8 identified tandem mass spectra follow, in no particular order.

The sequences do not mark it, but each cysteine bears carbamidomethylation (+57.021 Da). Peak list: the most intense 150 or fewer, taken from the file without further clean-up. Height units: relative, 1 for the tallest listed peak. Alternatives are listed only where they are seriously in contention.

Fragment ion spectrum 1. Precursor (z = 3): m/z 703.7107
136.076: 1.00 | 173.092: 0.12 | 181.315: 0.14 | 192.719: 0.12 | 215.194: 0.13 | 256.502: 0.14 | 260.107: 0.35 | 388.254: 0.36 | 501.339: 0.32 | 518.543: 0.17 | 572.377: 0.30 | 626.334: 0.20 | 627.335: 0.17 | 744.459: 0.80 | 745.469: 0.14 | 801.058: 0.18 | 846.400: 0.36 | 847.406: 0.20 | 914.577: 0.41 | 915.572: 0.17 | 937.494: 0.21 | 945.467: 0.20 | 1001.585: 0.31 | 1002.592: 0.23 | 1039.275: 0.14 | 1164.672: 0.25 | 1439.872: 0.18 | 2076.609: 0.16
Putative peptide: VCVATLSDVYSGITAAIGALK (confidence 0.90)
Theoretical neutral mass: 2108.1187 Da; Precursor error: -4.0 ppm; Explained intensity: 79%; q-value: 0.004
Peak annotations: 136.076 is immonium Y, 744.459 is y8, 914.577 is y10, 846.400 is b8, 388.254 is y4, 260.107 is b2, 501.339 is y5, 1001.585 is y11, 572.377 is y6, 1164.672 is y12, 1002.592 is y11 13C, 847.406 is b8 13C, 945.467 is b9, 626.334 is b6-H2O, 915.572 is y10 13C, 627.335 is b6-H2O 13C, 745.469 is y8 13C, 173.092 is int AT

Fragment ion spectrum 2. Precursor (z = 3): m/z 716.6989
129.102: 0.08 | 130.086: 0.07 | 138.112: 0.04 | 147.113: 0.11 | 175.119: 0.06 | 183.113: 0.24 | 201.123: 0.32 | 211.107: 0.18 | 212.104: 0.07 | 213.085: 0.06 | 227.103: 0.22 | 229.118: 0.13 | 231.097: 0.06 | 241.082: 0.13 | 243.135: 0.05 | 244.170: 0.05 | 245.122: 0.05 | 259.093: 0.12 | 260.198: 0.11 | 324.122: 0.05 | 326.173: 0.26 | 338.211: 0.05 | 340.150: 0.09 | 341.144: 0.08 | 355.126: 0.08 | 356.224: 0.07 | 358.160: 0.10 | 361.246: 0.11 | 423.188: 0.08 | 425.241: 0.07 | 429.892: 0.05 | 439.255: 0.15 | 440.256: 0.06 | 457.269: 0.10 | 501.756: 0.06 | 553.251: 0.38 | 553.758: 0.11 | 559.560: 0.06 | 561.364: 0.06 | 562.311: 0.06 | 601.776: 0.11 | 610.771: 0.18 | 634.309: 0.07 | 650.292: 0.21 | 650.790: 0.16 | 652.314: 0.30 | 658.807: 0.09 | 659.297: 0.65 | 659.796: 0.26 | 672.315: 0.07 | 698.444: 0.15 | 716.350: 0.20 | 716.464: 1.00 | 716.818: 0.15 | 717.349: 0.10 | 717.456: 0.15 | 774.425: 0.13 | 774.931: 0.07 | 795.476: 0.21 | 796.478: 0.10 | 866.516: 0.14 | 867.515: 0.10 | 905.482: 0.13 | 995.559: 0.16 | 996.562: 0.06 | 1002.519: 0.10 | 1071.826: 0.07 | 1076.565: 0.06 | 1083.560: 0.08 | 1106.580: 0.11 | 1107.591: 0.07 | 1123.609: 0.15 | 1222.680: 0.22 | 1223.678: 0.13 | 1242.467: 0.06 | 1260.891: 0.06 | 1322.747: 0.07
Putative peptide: EVEENPEVVQEAPHTTVIK (confidence 0.99)
Theoretical neutral mass: 2147.0746 Da; Precursor error: +0.1 ppm; Explained intensity: 33%; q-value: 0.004
Peak annotations: 201.123 is a2, 326.173 is int PEV, 1222.680 is y11, 795.476 is y7, 211.107 is b2-H2O, 995.559 is y9, 1123.609 is y10, 866.516 is y8, 1223.678 is y11 13C, 229.118 is b2, 774.425 is y14(2+), 260.198 is y2, 147.113 is y1, 1106.580 is y10-NH3, 358.160 is b3, 796.478 is y7 13C, 867.515 is y8 13C, 340.150 is b3-H2O, 129.102 is y1-H2O, 341.144 is int ENP, 774.931 is y14(2+) 13C, 425.241 is y8-NH3(2+), 1107.591 is y10-NH3 13C, 130.086 is y1-NH3, 996.562 is y9 13C, 561.364 is y5, 562.311 is y10(2+)

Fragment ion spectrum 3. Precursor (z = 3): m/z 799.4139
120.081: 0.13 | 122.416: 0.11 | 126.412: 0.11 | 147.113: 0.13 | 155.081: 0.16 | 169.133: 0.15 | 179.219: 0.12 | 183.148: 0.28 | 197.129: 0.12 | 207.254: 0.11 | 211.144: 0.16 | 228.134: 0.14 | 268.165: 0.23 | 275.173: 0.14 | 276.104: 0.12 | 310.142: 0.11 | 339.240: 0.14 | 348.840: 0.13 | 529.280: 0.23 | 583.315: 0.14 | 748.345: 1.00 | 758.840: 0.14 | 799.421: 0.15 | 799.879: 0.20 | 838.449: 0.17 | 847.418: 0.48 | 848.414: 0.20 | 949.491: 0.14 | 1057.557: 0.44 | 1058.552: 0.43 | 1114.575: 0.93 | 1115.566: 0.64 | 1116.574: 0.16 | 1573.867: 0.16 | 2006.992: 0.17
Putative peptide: LNQGAGLSPETTIGPLVSEEQQK (confidence 0.90)
Theoretical neutral mass: 2395.2231 Da; Precursor error: -1.3 ppm; Explained intensity: 63%; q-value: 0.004
Peak annotations: 748.345 is y6, 1114.575 is y10, 847.418 is y7, 1057.557 is y9, 1058.552 is y9 13C, 183.148 is int PL-CO, 268.165 is int IGP, 529.280 is y9(2+), 848.414 is y7 13C, 838.449 is b9, 211.144 is int PL, 155.081 is int GP, 799.421 is prec(3+), 275.173 is y2, 228.134 is b2, 147.113 is y1

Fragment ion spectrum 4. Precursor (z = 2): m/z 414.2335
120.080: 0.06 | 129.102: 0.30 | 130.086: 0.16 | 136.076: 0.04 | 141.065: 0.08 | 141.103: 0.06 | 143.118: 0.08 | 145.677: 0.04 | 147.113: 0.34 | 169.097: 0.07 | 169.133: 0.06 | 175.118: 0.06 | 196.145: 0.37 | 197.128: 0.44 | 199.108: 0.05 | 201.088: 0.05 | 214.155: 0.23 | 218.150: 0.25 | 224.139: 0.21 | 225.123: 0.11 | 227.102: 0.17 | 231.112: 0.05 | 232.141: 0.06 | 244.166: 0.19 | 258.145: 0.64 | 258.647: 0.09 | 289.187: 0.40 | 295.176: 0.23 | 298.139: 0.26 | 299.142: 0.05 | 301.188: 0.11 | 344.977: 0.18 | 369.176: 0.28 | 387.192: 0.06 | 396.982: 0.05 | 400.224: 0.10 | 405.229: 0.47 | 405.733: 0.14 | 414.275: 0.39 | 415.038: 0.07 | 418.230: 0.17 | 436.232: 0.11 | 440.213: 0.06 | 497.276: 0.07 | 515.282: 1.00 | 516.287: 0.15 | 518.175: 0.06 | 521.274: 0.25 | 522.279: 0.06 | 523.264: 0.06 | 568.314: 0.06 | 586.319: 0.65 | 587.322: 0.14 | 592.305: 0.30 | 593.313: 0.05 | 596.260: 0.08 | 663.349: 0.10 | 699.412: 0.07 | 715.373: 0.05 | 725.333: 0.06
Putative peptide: QLAPEAAK (confidence 0.99)
Theoretical neutral mass: 826.4549 Da; Precursor error: -2.9 ppm; Explained intensity: 72%; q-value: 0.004
Peak annotations: 515.282 is y5, 586.319 is y6, 258.145 is y5(2+), 405.229 is prec-H2O(2+), 289.187 is y3, 147.113 is y1, 129.102 is y1-H2O, 592.305 is b6-H2O, 369.176 is int APEA, 298.139 is int APE, 521.274 is b5-H2O, 218.150 is y2, 214.155 is a2, 295.176 is b3-H2O, 224.139 is b2-H2O, 227.102 is int PE, 418.230 is y4, 130.086 is y1-NH3, 516.287 is y5 13C, 405.733 is prec-H2O(2+) 13C, 587.322 is y6 13C, 225.123 is b2-NH3, 400.224 is y4-H2O, 663.349 is b7-H2O, 258.647 is y5(2+) 13C, 497.276 is y5-H2O, 169.097 is int AP, 522.279 is b5-H2O 13C, 141.103 is int AP-CO, 568.314 is y6-H2O, 199.108 is int PE-CO, 593.313 is b6-H2O 13C, 201.088 is int EA, 299.142 is int APE 13C

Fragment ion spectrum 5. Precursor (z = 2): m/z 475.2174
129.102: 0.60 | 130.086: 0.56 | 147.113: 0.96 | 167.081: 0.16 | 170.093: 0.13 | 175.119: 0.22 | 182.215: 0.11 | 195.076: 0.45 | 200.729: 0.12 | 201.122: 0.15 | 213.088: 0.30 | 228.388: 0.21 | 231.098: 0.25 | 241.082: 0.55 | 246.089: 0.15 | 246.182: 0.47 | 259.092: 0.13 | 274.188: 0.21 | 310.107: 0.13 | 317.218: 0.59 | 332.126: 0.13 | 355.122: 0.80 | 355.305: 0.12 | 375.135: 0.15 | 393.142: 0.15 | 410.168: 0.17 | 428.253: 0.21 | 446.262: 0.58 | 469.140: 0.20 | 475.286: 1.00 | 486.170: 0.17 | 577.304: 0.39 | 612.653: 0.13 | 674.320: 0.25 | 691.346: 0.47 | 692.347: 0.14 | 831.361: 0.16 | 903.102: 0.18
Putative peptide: EENMEAVK (confidence 0.99)
Theoretical neutral mass: 948.4222 Da; Precursor error: -2.1 ppm; Explained intensity: 64%; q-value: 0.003
Peak annotations: 147.113 is y1, 355.122 is b3-H2O, 129.102 is y1-H2O, 317.218 is y3, 446.262 is y4, 130.086 is y1-NH3, 241.082 is b2-H2O, 691.346 is y6, 246.182 is y2, 577.304 is y5, 674.320 is y6-NH3, 231.098 is a2, 428.253 is y4-H2O, 486.170 is b4-H2O, 246.089 is int NM, 375.135 is int ENM, 692.347 is y6 13C, 332.126 is int MEA, 259.092 is b2

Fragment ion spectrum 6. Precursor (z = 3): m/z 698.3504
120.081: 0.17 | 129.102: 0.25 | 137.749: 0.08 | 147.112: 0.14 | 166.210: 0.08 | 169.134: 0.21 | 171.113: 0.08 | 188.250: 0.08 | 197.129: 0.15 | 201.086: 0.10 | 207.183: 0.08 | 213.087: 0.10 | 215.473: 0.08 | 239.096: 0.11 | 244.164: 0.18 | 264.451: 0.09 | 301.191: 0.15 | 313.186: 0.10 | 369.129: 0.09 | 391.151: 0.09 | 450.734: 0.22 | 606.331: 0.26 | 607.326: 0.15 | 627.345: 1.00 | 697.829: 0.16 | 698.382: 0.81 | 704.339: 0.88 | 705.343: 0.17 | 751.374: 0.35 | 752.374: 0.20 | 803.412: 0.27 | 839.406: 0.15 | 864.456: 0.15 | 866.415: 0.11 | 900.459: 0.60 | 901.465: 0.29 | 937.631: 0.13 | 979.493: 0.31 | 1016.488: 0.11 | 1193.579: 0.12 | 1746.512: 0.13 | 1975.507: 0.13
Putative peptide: ISVHAENIDVDPVGSCVGPK (confidence 0.90)
Theoretical neutral mass: 2092.0259 Da; Precursor error: +1.7 ppm; Explained intensity: 53%; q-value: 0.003
Peak annotations: 704.339 is y7, 900.459 is y9, 751.374 is b7, 979.493 is b9, 901.465 is y9 13C, 803.412 is y8, 129.102 is y1-H2O, 450.734 is y9(2+), 169.134 is int PV-CO, 752.374 is b7 13C, 244.164 is y2, 705.343 is y7 13C, 197.129 is int PV, 864.456 is b8, 301.191 is y3, 147.112 is y1, 1193.579 is b11, 213.087 is int DP, 201.086 is int AE

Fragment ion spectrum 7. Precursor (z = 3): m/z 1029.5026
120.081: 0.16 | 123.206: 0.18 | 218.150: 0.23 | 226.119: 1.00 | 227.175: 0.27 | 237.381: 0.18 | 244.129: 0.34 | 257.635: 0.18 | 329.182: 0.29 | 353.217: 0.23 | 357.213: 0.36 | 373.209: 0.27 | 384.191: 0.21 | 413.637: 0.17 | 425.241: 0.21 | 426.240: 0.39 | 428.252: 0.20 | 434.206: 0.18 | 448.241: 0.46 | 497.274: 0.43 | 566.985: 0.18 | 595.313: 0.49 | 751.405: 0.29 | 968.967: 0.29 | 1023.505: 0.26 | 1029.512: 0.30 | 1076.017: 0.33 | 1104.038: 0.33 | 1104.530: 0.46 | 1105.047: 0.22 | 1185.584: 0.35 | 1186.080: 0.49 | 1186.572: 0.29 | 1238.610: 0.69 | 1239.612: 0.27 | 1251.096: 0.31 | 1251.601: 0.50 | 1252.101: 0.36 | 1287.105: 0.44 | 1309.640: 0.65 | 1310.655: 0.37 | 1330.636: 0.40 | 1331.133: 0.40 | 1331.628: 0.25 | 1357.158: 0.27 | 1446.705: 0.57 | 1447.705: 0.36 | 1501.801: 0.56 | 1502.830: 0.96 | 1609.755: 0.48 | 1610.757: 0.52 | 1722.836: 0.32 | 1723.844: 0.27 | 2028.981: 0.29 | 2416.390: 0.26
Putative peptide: GSVLASAMYGGGVDVIYHASGATGNGVFTEAK (confidence 0.99)
Theoretical neutral mass: 3085.4815 Da; Precursor error: +1.4 ppm; Explained intensity: 62%; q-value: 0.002
Peak annotations: 226.119 is b3-H2O, 1238.610 is y13, 1309.640 is y14, 1446.705 is y15, 1610.757 is y16 13C, 1251.601 is y25(2+) 13C, 595.313 is y5, 1186.080 is y24(2+) 13C, 1609.755 is y16, 1104.530 is y23(2+) 13C, 448.241 is y4, 497.274 is b6-H2O, 1252.101 is y25(2+) 13C2, 357.213 is b4, 1447.705 is y15 13C, 1185.584 is y24(2+), 244.129 is b3, 1104.038 is y23(2+), 1722.836 is y17, 1251.096 is y25(2+), 751.405 is y7, 968.967 is y19(2+), 329.182 is y3-H2O, 1186.572 is y24(2+) 13C2, 1239.612 is y13 13C, 1357.158 is y28-NH3(2+), 1723.844 is y17 13C, 1023.505 is y10, 218.150 is y2, 428.252 is b5, 120.081 is immonium F

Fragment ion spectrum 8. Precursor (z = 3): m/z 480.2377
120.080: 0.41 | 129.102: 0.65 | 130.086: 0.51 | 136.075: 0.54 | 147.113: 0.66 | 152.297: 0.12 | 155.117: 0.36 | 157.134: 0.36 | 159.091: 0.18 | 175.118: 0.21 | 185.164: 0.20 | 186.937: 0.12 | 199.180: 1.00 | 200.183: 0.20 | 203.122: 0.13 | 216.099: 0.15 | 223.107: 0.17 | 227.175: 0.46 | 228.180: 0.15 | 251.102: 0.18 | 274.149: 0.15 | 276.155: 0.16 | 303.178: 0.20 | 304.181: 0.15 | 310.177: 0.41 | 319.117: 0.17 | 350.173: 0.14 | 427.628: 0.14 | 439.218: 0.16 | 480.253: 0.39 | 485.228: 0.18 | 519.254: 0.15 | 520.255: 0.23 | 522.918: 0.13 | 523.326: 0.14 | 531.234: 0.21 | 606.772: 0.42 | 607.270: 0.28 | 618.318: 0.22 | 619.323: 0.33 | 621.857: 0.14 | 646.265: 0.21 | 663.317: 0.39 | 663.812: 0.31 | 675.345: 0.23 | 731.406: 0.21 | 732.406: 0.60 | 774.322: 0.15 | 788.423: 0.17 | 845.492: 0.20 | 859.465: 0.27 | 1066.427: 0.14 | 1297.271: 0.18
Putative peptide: ILNEMRDQYEK (confidence 0.95)
Theoretical neutral mass: 1437.6922 Da; Precursor error: -0.7 ppm; Explained intensity: 42%; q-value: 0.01
Peak annotations: 199.180 is a2, 147.113 is y1, 129.102 is y1-H2O, 136.075 is immonium Y, 130.086 is y1-NH3, 227.175 is b2, 606.772 is y9(2+), 663.317 is y10(2+), 607.270 is y9(2+) 13C, 531.234 is int NEMR, 200.183 is a2 13C, 485.228 is y7(2+), 439.218 is y3, 276.155 is y2, 228.180 is b2 13C

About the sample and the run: The peptides come from proteins digested with trypsin. For these measurements the instrument was Q Exactive HF and fragmentation was done by HCD.